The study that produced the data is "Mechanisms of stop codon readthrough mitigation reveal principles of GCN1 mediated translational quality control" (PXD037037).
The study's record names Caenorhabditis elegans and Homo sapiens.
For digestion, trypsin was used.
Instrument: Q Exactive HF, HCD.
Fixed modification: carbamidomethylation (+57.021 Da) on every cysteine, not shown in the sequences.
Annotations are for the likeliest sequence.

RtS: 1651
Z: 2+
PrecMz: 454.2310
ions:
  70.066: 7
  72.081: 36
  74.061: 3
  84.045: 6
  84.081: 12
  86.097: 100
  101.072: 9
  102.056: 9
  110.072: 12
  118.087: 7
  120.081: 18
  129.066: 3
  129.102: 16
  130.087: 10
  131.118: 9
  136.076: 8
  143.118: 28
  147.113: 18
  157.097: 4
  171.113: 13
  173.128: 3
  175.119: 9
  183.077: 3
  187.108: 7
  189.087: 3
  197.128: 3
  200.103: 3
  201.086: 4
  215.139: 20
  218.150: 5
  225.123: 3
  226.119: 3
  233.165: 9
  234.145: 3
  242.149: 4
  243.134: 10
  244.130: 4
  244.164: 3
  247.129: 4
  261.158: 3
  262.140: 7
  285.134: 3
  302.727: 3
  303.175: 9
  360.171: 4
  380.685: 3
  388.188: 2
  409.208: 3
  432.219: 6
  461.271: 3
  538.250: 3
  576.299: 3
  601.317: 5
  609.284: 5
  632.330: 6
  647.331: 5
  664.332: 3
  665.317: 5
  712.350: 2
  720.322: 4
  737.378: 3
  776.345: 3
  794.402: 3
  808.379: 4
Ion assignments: V immonium = 72.081 | E-18 immonium = 84.045 | K-17 immonium = 84.081 | Q immonium = 101.072 | E immonium = 102.056 | F immonium = 120.081 | y1-18 = 129.102 | y1-17 = 130.087 | a2 = 143.118 | y1 = 147.113 | b2 = 171.113 | y2-18 = 244.130 | y2 = 262.140 | y6-18^2 = 360.171 | y3 = 409.208 | y4 = 538.250 | y5 = 609.284 | y6-17 = 720.322 | y7 = 808.379
Best candidate: VAQAEFDK (confidence 99%)
PTMs: none
Calculated monoisotopic mass: 906.4447 Da
Intensity explained: 39%
Backbone bonds with an ion: 7 of 7
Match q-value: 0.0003
Organism: Caenorhabditis elegans
Observed mass: 906.447 Da